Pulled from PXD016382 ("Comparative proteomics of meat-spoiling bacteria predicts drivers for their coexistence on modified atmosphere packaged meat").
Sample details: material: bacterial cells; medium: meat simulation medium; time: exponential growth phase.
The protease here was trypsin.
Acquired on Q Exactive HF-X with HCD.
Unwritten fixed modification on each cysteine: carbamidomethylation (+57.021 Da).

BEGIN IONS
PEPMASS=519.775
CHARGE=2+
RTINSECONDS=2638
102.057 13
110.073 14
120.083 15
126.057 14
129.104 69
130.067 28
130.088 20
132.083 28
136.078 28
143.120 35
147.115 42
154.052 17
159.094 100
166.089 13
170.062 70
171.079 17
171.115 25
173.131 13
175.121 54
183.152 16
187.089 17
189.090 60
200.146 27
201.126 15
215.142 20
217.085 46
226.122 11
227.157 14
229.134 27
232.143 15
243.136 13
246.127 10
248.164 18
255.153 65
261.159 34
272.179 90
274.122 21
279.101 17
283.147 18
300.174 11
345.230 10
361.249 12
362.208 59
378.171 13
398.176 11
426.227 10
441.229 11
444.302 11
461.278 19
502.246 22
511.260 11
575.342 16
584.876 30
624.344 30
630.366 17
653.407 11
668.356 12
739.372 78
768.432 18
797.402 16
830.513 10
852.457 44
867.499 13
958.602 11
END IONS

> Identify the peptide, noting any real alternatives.
WLDYVTNK
Reliability: very high, 99%

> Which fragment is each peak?
129.104 (y1-H2O), 130.088 (y1-NH3), 136.078 (immonium Y), 147.115 (y1), 159.094 (immonium W), 261.159 (y2), 272.179 (a2), 300.174 (b2), 362.208 (y3), 378.171 (internal DYV), 461.278 (y4), 511.260 (prec-NH3++), 624.344 (y5), 739.372 (y6), 852.457 (y7)

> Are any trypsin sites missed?
There are none.

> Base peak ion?
The annotation at m/z 159.094 is immonium W, which stands for the immonium ion of tryptophan.

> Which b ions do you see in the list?
b2.

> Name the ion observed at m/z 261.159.
What appears at m/z 261.159 is y2, namely the last 2 residues (NK), charge 1+.